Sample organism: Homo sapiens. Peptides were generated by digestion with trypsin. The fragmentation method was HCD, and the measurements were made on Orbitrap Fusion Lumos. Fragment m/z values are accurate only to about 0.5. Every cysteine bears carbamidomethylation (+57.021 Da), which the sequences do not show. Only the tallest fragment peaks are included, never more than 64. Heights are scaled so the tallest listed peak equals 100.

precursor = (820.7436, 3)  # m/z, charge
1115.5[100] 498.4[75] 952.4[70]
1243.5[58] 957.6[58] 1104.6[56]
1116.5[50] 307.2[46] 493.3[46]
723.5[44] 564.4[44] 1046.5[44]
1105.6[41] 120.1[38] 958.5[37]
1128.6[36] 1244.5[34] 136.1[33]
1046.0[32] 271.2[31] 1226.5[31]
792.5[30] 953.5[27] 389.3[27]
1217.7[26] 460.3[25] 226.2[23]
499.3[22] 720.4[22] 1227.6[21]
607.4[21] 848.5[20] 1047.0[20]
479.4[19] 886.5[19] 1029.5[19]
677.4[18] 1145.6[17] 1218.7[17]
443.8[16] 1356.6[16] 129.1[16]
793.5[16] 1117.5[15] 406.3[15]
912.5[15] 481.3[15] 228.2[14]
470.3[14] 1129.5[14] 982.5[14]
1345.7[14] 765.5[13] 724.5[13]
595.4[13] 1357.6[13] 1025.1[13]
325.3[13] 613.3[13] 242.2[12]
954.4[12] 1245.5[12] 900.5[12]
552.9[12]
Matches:
1. KVNGVPQYAFLQYCDIASVCK - 0.99
Molecular formula: C110H170N28O32S2 | Monoisotopic mass: 2459.1977 Da | Error: +4.6 ppm | Intensity explained: 72% | Cleavages seen: 16 of 20 | Protein match: Msx2-interacting protein (SPEN, Q96T58) | Protein positions: 471-491
What each peak is: 120.1 = immonium F; 129.1 = y1-H2O; 136.1 = immonium Y; 228.2 = b2; 307.2 = y2; 325.3 = b3-NH3; 389.3 = y3-NH3; 406.3 = y3; 443.8 = b8^2; 470.3 = a5 or b9-H2O^2; 479.4 = b9^2; 481.3 = b5-NH3; 493.3 = y4; 498.4 = b5; 499.3 = b5+i; 552.9 = b10^2; 564.4 = y5; 595.4 = b6; 613.3 = y10-H2O^2; 677.4 = y6; 723.5 = b7; 724.5 = b7+i; 792.5 = y7; 793.5 = y7+i; 886.5 = b8; 952.4 = y8; 953.5 = y8+i; 957.6 = b9; 958.5 = b9+i; 1104.6 = b10; 1105.6 = b10+i; 1115.5 = y9; 1116.5 = y9+i; 1217.7 = b11; 1218.7 = b11+i; 1243.5 = y10; 1244.5 = y10+i; 1345.7 = b12; 1356.6 = y11; 1357.6 = y11+i